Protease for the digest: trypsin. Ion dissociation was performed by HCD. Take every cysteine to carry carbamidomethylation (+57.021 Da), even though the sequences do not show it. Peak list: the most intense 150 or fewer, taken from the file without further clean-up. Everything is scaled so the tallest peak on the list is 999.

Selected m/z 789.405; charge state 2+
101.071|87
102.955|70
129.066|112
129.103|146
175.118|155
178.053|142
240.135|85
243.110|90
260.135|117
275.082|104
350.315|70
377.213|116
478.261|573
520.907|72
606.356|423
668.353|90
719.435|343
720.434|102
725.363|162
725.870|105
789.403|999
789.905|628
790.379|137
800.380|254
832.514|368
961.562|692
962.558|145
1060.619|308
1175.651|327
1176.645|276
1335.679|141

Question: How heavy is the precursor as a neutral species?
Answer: Using (m/z − 1.00728) × 2, the mass is 1576.795 Da.

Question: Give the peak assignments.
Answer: 175.118 (y1 +R); 377.213 (y3 +TT); 478.261 (y4 +T); 606.356 (y5 +K); 719.435 (y6 +L); 832.514 (y7 +L); 961.562 (y8 +E); 1060.619 (y9 +V); 1175.651 (y10 +D); 1335.679 (y11 +C); 668.353 (y11 2+); 725.363 (y12 2+ +N); 129.066 (b2 +GA); 243.110 (b3 +N); 101.071 (a2); 789.403 (parent 2+); 275.082 (NC internal); 720.434 (y6 M+1); 725.870 (y12 2+ M+1); 789.905 (parent 2+ M+1); 962.558 (y8 M+1); 1176.645 (y10 M+1)

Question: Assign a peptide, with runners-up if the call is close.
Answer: GANCDVELLKTTTR - very strong, 99%

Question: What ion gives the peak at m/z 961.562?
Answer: m/z 961.562, ion y8, the last 8 residues (ELLKTTTR), charge 1+.

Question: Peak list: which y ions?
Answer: y1, y3, y4, y5, y6, y7, y8, y9, y10, y11 and y12.

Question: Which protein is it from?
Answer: Testis-specific gene 10 protein (TSGA10, Q9BZW7), residues 18 to 31.

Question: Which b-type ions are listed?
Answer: b2 and b3.